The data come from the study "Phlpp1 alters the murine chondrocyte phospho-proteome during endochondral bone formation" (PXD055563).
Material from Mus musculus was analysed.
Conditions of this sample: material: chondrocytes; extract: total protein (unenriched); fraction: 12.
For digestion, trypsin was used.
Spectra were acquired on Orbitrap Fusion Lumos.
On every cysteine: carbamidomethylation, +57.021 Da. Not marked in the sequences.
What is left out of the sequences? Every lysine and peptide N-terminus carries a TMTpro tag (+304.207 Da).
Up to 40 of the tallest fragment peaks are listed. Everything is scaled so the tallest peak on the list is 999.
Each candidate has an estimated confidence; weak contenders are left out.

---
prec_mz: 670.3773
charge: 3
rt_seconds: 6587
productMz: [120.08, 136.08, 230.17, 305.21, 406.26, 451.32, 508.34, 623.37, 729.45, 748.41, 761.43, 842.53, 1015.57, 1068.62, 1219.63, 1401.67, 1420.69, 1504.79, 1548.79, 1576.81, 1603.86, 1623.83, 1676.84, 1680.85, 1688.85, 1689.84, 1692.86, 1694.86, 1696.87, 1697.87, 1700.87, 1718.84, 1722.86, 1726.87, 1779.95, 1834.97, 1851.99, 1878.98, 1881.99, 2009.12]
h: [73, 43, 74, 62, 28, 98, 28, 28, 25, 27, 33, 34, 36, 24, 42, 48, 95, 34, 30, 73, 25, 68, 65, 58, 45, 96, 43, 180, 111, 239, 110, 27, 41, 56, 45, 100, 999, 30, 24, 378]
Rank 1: TVENFVALATGEK and a sodium ion in place of a proton (+21.982 Da), position not fixed by the fragments (about even)
Labelled peaks:
  120.08 immonium F
  305.21 cleaved tag
  406.26 b1
  451.32 y1
  748.41 b4
  1015.57 y7
  1504.79 y11
  1603.86 y12
  2009.12 prec